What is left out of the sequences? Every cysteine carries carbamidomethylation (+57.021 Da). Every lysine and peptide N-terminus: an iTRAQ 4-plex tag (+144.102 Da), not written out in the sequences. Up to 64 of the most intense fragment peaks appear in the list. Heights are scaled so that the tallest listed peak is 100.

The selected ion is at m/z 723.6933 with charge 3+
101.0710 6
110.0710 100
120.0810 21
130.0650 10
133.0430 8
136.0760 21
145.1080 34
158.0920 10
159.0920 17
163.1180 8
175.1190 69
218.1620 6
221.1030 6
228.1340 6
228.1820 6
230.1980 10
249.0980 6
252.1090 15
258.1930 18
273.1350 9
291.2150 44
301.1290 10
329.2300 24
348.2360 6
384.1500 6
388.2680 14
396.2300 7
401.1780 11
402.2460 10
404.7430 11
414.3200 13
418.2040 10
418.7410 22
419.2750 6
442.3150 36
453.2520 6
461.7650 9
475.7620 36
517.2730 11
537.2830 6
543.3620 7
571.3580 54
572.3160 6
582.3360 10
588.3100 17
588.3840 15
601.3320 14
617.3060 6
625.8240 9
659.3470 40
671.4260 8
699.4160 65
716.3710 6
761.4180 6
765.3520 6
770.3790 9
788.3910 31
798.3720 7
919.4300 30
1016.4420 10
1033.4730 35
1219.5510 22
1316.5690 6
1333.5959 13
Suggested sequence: LALEQHNWNMEAAVQDR
Confidence: 99%
PTMs: only the fixed ones | Elemental formula: C90[13C]3H145N28[15N]O29S | Monoisotopic mass: 2168.0555 Da | Precursor mass error: +1.2 ppm | Matched intensity: 74% | Neutral mass: 2168.058 Da | Stretches of unproven order: Q15-D16
Annotated peaks:
101.0710 6 "Q immonium"
110.0710 100 "H immonium"
120.0810 21 "none"
130.0650 10 "none"
133.0430 8 "none"
136.0760 21 "none"
145.1080 34 "intact tag"
158.0920 10 "y1-NH3"
159.0920 17 "W immonium"
163.1180 8 "none"
175.1190 69 "y1"
218.1620 6 "none"
221.1030 6 "none"
228.1340 6 "internal VQ"
228.1820 6 "none"
230.1980 10 "a1"
249.0980 6 "none"
252.1090 15 "internal HN"
258.1930 18 "b1"
273.1350 9 "internal NW-CO"
291.2150 44 "none"
301.1290 10 "internal NW"
329.2300 24 "b2"
348.2360 6 "none"
384.1500 6 "none"
388.2680 14 "none"
396.2300 7 "none"
401.1780 11 "y3-NH3"
402.2460 10 "none"
404.7430 11 "none"
414.3200 13 "a3"
418.2040 10 "y3"
418.7410 22 "b6++"
419.2750 6 "none"
442.3150 36 "b3"
453.2520 6 "none"
461.7650 9 "none"
475.7620 36 "b7++"
517.2730 11 "y4"
537.2830 6 "none"
543.3620 7 "a4"
571.3580 54 "b4"
572.3160 6 "none"
582.3360 10 "none"
588.3100 17 "y5"
588.3840 15 "none"
601.3320 14 "none"
617.3060 6 "b9-NH3++"
625.8240 9 "b9++"
659.3470 40 "y6"
671.4260 8 "none"
699.4160 65 "b5"
716.3710 6 "none"
761.4180 6 "none"
765.3520 6 "none"
770.3790 9 "y7-H2O"
788.3910 31 "y7"
798.3720 7 "none"
919.4300 30 "y8"
1016.4420 10 "y9-NH3"
1033.4730 35 "y9"
1219.5510 22 "y10"
1316.5690 6 "y11-NH3"
1333.5959 13 "y11"

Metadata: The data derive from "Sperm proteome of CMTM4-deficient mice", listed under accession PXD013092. The biological material was derived from Mus musculus. Conditions of this sample: material: sperm; itraq mix: Cmtm4 knockout and wild type. Digestion of the proteins employed trypsin. Spectrometer: Q Exactive.